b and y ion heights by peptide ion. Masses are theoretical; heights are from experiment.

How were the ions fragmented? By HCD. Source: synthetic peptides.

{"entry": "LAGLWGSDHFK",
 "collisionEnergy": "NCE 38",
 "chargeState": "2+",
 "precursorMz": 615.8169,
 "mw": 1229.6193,
 "msms": [[147.113, 104, "y1"], [185.128, 537, "b2"], [242.150, 1000, "b3"], [294.181, 179, "y2"], [355.234, 35, "b4"], [431.240, 378, "y3"], [438.704, 40, "y7++"], [541.313, 26, "b5"], [546.267, 73, "y4"], [633.299, 116, "y5"], [690.321, 615, "y6"], [876.400, 616, "y7"], [989.484, 58, "y8"], [1046.505, 209, "y9"], [1117.542, 82, "y10"]]}

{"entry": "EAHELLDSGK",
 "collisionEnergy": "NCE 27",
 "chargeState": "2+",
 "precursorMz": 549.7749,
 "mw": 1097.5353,
 "msms": [[147.113, 58, "y1"], [201.087, 17, "b2"], [204.134, 52, "y2"], [291.166, 408, "y3"], [338.146, 168, "b3"], [406.193, 87, "y4"], [448.211, 5, "b8++"], [449.735, 1000, "y8++"], [467.188, 89, "b4"], [485.254, 196, "y9++"], [519.277, 109, "y5"], [580.273, 70, "b5"], [632.361, 185, "y6"], [693.357, 36, "b6"], [761.404, 274, "y7"], [808.384, 140, "b7"], [895.416, 19, "b8"], [898.463, 68, "y8"], [952.437, 28, "b9"]]}

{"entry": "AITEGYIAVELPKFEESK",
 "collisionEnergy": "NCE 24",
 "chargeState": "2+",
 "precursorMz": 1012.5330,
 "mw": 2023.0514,
 "msms": [[147.113, 44, "y1"], [185.128, 80, "b2"], [234.145, 249, "y2"], [286.176, 54, "b3"], [363.187, 100, "y3"], [415.219, 44, "b4"], [472.240, 105, "b5"], [492.230, 92, "y4"], [635.304, 575, "b6"], [638.843, 17, "y11++"], [639.298, 107, "y5"], [695.385, 52, "y12++"], [748.388, 312, "b7"], [767.393, 32, "y6"], [776.917, 79, "y13++"], [805.427, 271, "y14++"], [819.425, 298, "b8"], [864.446, 926, "y7"], [869.949, 178, "y15++"], [918.493, 230, "b9"], [920.472, 496, "y16++"], [939.480, 19, "b17++"], [977.014, 50, "y17++"], [977.530, 474, "y8"], [1047.536, 252, "b10"], [1106.573, 617, "y9"], [1160.620, 151, "b11"], [1205.641, 515, "y10"], [1276.678, 1000, "y11"], [1389.762, 447, "y12"], [1532.836, 51, "b14"], [1552.826, 84, "y13"], [1609.847, 127, "y14"], [1661.879, 52, "b15"], [1738.890, 30, "y15"], [1790.921, 91, "b16"]]}

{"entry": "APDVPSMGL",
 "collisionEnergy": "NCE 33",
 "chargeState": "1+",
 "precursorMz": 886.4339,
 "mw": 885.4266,
 "msms": [[132.102, 8, "y1"], [169.097, 105, "b2"], [189.123, 97, "y2"], [284.124, 802, "b3"], [320.164, 279, "y3"], [383.193, 262, "b4"], [407.196, 79, "y4"], [480.245, 22, "b5"], [504.249, 1000, "y5"], [567.277, 27, "b6"], [603.317, 74, "y6"], [698.318, 22, "b7"], [815.397, 22, "y8"]]}